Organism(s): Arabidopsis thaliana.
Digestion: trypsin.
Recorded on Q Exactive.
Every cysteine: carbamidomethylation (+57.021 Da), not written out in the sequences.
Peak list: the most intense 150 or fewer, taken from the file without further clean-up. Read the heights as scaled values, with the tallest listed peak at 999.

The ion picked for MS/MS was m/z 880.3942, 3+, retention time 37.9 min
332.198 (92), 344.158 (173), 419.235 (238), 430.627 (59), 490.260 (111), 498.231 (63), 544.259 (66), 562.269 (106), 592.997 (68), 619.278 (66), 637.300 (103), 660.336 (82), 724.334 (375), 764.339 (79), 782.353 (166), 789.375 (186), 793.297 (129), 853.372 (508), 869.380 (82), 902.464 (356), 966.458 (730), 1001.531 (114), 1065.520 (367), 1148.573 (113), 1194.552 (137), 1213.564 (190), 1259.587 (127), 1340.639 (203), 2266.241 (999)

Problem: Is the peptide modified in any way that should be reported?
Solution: Yes, list oxidation on M14 and oxidation on M19.

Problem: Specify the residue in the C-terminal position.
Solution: Lysine, written K.

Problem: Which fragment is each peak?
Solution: 332.198 = y(3) | 490.260 = y(5) | 637.300 = y(6) | 724.334 = y(7) | 853.372 = y(8) | 966.458 = y(9) | 1065.520 = y(10) | 1340.639 = y(12) | 344.158 = b(3) | 562.269 = b(5) | 619.278 = b(6) | 782.353 = b(7) | 869.380 = b(8) | 660.336 = y(7)-CH4SO | 789.375 = y(8)-CH4SO | 902.464 = y(9)-CH4SO | 1001.531 = y(10)-CH4SO | 1148.573 = y(11)-CH4SO | 1194.552 = y(11)-H2O | 544.259 = b(5)-H2O | 764.339 = b(7)-H2O

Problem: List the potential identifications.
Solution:
1) SQQAFGYSSEDVQM[Oxidation]VIESM[Oxidation]ASQGK [secure, 99%]

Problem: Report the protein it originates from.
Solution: Ferredoxin-dependent glutamate synthase 1, chloroplastic/mitochondrial (GLU1, Q9ZNZ7), residues 555 to 578; the same sequence is also encoded elsewhere (other genes: 3).